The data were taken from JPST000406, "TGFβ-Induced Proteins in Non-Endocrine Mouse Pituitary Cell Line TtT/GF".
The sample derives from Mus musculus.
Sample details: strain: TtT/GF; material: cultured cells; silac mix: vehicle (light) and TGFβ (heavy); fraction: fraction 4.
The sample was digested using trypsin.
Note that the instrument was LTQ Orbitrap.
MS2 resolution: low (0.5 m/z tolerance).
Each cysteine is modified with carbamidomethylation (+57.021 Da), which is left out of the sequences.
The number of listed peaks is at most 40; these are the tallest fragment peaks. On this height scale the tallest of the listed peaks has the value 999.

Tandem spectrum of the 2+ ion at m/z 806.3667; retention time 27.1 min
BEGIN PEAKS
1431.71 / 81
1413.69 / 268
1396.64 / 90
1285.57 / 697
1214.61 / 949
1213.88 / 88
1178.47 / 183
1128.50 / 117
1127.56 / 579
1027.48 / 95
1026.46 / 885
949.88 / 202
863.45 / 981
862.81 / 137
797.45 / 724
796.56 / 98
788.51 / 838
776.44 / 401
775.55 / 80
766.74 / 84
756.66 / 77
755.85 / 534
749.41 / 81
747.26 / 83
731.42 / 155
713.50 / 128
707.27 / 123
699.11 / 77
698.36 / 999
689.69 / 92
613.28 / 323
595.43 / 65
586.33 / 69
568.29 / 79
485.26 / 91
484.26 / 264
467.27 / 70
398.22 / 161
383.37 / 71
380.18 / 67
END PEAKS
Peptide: TPQASTYSYETSDR[Label:13C(6)] (very strong)
Monoisotopic mass: 1610.7156 Da; Error: +2.0 ppm; Share of listed intensity explained: 80%; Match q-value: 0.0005; Protein: Microtubule-associated protein 1B (Map1b, P14873); Species: Mus musculus
Fragment ions:
380.18	b4-18
383.37	y3
398.22	b4
484.26	y4
485.26	b5
568.29	b6-18
586.33	b6
595.43	y5-18
613.28	y5
698.36	y12-18^2
707.27	y12^2
731.42	b7-18
749.41	b7
755.85	y13^2
776.44	y6
797.45	parent-18^2
863.45	y7
1026.46	y8
1027.48	y8 13C
1127.56	y9
1128.50	b10
1214.61	y10
1285.57	y11
1396.64	y12-17
1413.69	y12
1431.71	b13